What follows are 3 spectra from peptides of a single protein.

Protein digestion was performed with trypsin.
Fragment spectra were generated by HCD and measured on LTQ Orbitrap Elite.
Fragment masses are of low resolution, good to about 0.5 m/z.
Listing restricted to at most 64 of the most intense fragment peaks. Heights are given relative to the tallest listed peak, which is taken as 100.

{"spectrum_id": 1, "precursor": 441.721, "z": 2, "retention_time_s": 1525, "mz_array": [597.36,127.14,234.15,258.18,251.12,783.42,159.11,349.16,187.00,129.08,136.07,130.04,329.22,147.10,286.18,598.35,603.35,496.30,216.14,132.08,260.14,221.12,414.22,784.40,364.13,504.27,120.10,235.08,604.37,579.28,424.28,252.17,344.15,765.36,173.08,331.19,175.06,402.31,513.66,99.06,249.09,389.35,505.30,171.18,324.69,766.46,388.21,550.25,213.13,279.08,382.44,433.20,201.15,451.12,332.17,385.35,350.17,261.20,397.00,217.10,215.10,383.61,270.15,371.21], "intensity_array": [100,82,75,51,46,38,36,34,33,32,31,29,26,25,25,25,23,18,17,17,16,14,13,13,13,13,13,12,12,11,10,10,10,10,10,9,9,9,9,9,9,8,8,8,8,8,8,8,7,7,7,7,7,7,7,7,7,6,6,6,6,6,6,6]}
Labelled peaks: 147.10 [y1 +K]; 234.15 [y2 +S]; 349.16 [y3 +D]; 496.30 [y4 +F]; 597.36 [y5 +T]; 783.42 [y6 +W]; 286.18 [b2 +VW]; 129.08 [y1-H2O]; 216.14 [y2-H2O]; 331.19 [y3-H2O]; 579.28 [y5-H2O]; 765.36 [y6-H2O]; 258.18 [a2]; 120.10 [imm F]; 159.11 [imm W]; 350.17 [y3 13C]; 598.35 [y5 13C]; 784.40 [y6 13C]
Putative IDs: {"VWTFDSK": "firm, 99%"}

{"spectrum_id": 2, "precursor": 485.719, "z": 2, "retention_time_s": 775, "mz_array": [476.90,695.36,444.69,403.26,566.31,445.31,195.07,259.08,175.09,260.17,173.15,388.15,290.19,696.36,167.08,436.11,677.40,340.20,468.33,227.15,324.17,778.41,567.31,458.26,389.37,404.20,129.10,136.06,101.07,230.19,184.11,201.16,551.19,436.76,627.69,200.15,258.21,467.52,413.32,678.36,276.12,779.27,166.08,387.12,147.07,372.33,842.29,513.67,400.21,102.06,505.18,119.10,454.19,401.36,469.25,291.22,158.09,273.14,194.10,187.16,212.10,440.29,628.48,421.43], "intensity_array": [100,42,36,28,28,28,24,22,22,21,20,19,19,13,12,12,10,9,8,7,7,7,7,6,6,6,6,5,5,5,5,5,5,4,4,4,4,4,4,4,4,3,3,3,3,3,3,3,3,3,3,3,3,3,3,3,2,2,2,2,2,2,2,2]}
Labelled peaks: 175.09 [y1 +R]; 290.19 [y2 +D]; 403.26 [y3 +L]; 566.31 [y4 +Y]; 695.36 [y5 +E]; 842.29 [y6 +M[Oxidation]]; 276.12 [b2 +QM[Oxidation]]; 158.09 [y1-NH3]; 273.14 [y2-NH3]; 677.40 [y5-H2O]; 258.21 [b2-H2O]; 259.08 [b2-NH3]; 387.12 [b3-H2O]; 388.15 [b3-NH3]; 551.19 [b4-NH3]; 778.41 [b6-H2O]; 101.07 [a1]; 476.90 [precursor-H2O²⁺]; 136.06 [imm Y]; 404.20 [y3 13C]; 567.31 [y4 13C]; 696.36 [y5 13C]
Putative IDs: {"QM[Oxidation]EYLDR": "firm, 99%"}

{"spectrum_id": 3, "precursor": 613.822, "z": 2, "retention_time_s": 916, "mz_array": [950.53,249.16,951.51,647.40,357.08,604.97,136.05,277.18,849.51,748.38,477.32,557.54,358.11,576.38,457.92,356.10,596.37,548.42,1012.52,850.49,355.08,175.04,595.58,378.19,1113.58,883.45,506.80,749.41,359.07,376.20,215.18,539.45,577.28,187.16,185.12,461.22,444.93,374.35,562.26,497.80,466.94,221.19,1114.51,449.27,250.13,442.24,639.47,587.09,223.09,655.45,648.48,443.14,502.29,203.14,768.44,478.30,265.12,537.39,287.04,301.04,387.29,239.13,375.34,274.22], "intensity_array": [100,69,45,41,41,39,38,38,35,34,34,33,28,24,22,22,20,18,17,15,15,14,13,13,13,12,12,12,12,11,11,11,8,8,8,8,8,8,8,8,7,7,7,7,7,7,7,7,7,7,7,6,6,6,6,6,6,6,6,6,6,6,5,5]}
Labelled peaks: 175.04 [y1 +R]; 376.20 [y3 +SN]; 477.32 [y4 +T]; 576.38 [y5 +V]; 647.40 [y6 +A]; 748.38 [y7 +T]; 849.51 [y8 +T]; 950.53 [y9 +T]; 1113.58 [y10 +Y]; 557.54 [y10²⁺]; 277.18 [b2 +IY]; 378.19 [b3 +T]; 548.42 [y10-H2O²⁺]; 461.22 [b4-H2O]; 562.26 [b5-H2O]; 249.16 [a2]; 604.97 [precursor-H2O²⁺]; 136.05 [imm Y]; 478.30 [y4 13C]; 577.28 [y5 13C]; 648.48 [y6 13C]; 749.41 [y7 13C]; 850.49 [y8 13C]; 951.51 [y9 13C]; 1114.51 [y10 13C]
Putative IDs: {"IYTTTAVTSNR": "firm, 99%"}

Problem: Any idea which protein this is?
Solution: cellulase (Ccel_0739, B8I7W0, Ruminiclostridium cellulolyticum).

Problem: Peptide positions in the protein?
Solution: QMEYLDR (32-38), VWTFDSK (336-342), IYTTTAVTSNR (557-567).

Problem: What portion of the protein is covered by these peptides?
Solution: Residues covered: 25; residues in the protein: 676; coverage: 4%.